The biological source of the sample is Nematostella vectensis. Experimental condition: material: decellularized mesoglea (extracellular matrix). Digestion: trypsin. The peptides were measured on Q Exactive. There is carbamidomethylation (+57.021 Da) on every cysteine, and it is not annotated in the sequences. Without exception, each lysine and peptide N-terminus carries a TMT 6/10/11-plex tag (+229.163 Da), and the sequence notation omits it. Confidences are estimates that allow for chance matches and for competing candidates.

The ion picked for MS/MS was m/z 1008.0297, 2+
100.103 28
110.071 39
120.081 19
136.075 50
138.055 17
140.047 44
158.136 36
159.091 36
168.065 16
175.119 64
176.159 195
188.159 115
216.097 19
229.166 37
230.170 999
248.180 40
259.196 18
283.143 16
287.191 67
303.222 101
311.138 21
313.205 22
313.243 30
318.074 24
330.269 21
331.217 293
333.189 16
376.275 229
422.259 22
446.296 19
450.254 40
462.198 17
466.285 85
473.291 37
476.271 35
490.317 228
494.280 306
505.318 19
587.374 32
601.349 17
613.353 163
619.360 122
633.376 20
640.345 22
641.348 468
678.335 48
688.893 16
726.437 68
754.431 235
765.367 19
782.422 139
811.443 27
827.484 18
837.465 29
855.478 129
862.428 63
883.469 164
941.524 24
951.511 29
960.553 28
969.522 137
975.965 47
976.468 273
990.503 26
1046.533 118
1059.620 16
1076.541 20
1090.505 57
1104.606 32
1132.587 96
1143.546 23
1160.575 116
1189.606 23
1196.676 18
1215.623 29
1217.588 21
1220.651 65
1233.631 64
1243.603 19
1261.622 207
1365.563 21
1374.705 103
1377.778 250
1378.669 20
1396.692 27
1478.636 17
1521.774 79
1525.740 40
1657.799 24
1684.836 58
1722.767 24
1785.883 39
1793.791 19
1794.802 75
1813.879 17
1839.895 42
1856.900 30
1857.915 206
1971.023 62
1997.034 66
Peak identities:
- 376.275: y1 +K
- 490.317: y2 +N
- 619.360: y3 +E
- 782.422: y4 +Y
- 883.469: y5 +T
- 1046.533: y6 +Y
- 1160.575: y7 +N
- 1261.622: y8 +T
- 1374.705: y9 +I
- 1521.774: y10 +F
- 1684.836: y11 +Y
- 331.217: b1 +T
- 494.280: b2 +Y
- 641.348: b3 +F
- 754.431: b4 +I
- 855.478: b5 +T
- 969.522: b6 +N
- 1132.587: b7 +Y
- 1233.631: b8 +T
- 1396.692: b9 +Y
- 1525.740: b10 +E
- 473.291: y2-NH3
- 601.349: y3-H2O
- 1143.546: y7-NH3
- 1243.603: y8-H2O
- 476.271: b2-H2O
- 837.465: b5-H2O
- 951.511: b6-H2O
- 1215.623: b8-H2O
- 303.222: a1
- 466.285: a2
- 613.353: a3
- 726.437: a4
- 827.484: a5
- 941.524: a6
- 216.097: TN internal
- 283.143: YF-CO internal
- 311.138: YF internal
- 120.081: Imm-F
- 136.075: Imm-Y
- 230.170: tag ion
Top hit: TYFITNYTYENK (very high, 99%)
Calculated monoisotopic mass: 2014.0453 Da
Bonds covered: 11 of 11
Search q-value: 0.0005
Source protein: Septin-type G domain-containing protein (NEMVEDRAFT_v1g240575, A7RTI7)
Position in protein: 314-325